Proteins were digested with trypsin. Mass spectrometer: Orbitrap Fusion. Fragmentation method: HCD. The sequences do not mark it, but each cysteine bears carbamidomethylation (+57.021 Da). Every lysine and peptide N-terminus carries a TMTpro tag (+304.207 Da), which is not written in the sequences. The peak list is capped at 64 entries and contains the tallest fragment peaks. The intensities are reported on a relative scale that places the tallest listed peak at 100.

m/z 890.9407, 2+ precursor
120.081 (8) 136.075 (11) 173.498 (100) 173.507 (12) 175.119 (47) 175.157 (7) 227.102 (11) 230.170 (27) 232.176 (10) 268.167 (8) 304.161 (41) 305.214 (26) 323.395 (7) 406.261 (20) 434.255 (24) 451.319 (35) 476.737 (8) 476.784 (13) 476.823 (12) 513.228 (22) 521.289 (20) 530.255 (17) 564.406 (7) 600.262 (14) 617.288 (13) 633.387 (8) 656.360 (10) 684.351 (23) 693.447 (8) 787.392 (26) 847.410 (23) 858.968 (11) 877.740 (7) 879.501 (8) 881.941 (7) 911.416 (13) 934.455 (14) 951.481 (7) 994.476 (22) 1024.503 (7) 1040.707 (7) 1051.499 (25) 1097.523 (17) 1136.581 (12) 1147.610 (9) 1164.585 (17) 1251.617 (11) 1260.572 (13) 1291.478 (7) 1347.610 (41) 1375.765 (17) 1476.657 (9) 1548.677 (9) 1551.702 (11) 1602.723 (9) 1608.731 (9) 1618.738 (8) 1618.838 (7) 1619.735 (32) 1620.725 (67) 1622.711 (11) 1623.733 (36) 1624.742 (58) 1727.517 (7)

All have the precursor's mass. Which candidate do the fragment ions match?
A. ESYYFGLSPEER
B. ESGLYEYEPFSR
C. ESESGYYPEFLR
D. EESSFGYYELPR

Chosen: A (ESYYFGLSPEER). b and y ion matches: 16 for A, 5 for B, 5 for C and 3 for D.

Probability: 99%
Peak assignments: 120.081 is imm. F | 136.075 is imm. Y | 175.119 is y1 | 227.102 is int. PE | 304.161 is y2 | 305.214 is intact tag | 406.261 is a1 | 434.255 is b1 | 513.228 is y4-NH3 | 521.289 is b2 | 530.255 is y4 | 600.262 is y5-NH3 | 617.288 is y5 | 656.360 is a3 | 684.351 is b3 | 787.392 is y7 | 847.410 is b4 | 934.455 is y8 | 994.476 is b5 | 1051.499 is b6 | 1097.523 is y9 | 1164.585 is b7 | 1251.617 is b8 | 1347.610 is y11